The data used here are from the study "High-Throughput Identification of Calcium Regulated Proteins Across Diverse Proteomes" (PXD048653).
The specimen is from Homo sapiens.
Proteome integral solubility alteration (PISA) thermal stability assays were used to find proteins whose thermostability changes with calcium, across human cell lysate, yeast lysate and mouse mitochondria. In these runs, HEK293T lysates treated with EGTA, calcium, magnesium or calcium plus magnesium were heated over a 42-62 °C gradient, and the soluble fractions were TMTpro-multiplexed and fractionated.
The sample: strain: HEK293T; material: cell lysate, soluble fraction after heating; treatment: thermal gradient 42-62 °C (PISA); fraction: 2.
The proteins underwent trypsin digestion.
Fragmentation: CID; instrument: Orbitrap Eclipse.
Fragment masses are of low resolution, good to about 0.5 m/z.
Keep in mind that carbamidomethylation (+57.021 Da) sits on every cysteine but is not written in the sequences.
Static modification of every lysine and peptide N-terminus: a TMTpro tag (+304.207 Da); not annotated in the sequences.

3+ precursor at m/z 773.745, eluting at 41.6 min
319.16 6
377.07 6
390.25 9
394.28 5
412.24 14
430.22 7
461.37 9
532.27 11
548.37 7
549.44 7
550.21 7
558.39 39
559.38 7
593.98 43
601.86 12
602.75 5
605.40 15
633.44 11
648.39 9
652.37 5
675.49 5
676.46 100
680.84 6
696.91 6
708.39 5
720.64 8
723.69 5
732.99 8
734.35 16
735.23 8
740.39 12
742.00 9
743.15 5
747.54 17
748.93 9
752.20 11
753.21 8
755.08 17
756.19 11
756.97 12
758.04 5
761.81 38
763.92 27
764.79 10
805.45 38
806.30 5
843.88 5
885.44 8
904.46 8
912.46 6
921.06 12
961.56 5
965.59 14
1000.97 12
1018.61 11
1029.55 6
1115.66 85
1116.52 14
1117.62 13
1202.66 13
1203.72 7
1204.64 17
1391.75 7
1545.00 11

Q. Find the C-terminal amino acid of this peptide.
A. Arginine, symbol R.

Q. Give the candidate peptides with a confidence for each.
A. GSVGAVPSGTSPGGVATTAAAGSR, almost certain, 99%

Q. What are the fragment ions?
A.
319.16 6 y3
377.07 6 n/a
390.25 9 y4
394.28 5 n/a
412.24 14 n/a
430.22 7 n/a
461.37 9 y5
532.27 11 y6
548.37 7 b3
549.44 7 y13-H2O 2+
550.21 7 n/a
558.39 39 y13 2+
559.38 7 n/a
593.98 43 n/a
601.86 12 y14 2+
602.75 5 n/a
605.40 15 b4
633.44 11 y7
648.39 9 a5
652.37 5 y15 2+
675.49 5 n/a
676.46 100 b5
680.84 6 y16 2+
696.91 6 n/a
708.39 5 b14 2+
720.64 8 n/a
723.69 5 n/a
732.99 8 n/a
734.35 16 y8
735.23 8 y8 isotope
740.39 12 n/a
742.00 9 n/a
743.15 5 n/a
747.54 17 a6
748.93 9 b15-H2O 2+
752.20 11 n/a
753.21 8 n/a
755.08 17 n/a
756.19 11 n/a
756.97 12 n/a
758.04 5 n/a
761.81 38 n/a
763.92 27 y18-H2O 2+
764.79 10 n/a
805.45 38 y9
806.30 5 y9 isotope
843.88 5 n/a
885.44 8 b18-H2O 2+
904.46 8 y10
912.46 6 n/a
921.06 12 b19-H2O 2+
961.56 5 y11
965.59 14 b20 2+
1000.97 12 b21 2+
1018.61 11 y12
1029.55 6 b22 2+
1115.66 85 y13
1116.52 14 y13 isotope
1117.62 13 n/a
1202.66 13 y14
1203.72 7 y14 isotope
1204.64 17 b11
1391.75 7 n/a
1545.00 11 n/a

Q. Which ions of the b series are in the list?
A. b3, b4, b5, b11, b14, b20, b21 and b22.

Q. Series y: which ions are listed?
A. y3, y4, y5, y6, y7, y8, y9, y10, y11, y12, y13, y14, y15 and y16.

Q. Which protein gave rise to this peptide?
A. NF-X1-type zinc finger protein NFXL1 (NFXL1, Q6ZNB6), residues 40 to 63.

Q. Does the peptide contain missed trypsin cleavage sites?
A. No, none.